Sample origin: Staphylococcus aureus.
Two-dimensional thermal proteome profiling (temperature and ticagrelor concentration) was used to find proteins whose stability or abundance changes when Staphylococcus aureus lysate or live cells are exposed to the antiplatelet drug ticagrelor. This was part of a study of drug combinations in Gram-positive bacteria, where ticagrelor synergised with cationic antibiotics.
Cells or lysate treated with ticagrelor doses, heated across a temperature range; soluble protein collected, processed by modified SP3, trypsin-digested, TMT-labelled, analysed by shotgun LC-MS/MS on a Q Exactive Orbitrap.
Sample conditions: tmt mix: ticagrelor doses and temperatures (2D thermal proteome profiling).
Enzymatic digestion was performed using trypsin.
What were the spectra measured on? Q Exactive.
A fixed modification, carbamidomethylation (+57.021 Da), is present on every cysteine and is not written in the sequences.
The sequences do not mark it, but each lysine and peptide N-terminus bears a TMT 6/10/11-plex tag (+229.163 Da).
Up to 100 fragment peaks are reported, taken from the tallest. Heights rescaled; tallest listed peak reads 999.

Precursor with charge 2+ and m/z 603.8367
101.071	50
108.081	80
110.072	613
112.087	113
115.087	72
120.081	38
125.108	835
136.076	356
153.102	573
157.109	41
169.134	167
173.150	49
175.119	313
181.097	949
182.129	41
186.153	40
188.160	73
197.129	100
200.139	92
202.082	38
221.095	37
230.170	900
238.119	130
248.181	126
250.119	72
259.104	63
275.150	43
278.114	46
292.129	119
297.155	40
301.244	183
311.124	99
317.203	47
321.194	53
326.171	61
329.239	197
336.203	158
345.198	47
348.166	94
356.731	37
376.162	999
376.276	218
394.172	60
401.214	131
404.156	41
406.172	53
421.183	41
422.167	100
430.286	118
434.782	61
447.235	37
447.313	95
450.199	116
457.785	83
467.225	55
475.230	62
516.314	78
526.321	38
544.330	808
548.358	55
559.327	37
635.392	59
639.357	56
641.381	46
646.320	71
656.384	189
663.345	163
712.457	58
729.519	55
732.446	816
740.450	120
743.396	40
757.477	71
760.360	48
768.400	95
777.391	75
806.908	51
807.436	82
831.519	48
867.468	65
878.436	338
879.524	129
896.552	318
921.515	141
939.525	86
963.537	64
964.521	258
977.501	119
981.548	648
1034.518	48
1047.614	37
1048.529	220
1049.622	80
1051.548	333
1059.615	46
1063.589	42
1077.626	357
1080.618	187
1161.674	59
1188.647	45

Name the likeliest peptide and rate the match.
VTNPVRYE
Probability: 99%
Runners-up: nothing close

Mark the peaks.
112.087 Imm-R-NH3 | 136.076 Imm-Y | 230.170 tag ion | 301.244 a1 | 311.124 y2 | 329.239 b1 | 430.286 b2 | 450.199 y3-NH3 | 467.225 y3 | 526.321 b3-H2O | 544.330 b3 | 641.381 b4 | 646.320 y5-NH3 | 663.345 y5 | 712.457 a5 | 740.450 b5 | 760.360 y6-NH3 | 777.391 y6 | 878.436 y7 | 879.524 b6-NH3 | 896.552 b6 | 1059.615 b7

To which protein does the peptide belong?
Beta-lactamase (blaZ, P00807), residues 150 to 157 (other genes whose proteins hold it: 16).

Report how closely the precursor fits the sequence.
Theoretical m/z = 603.8376, thus error = -1.6 ppm.

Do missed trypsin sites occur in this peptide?
1 missed: after R6.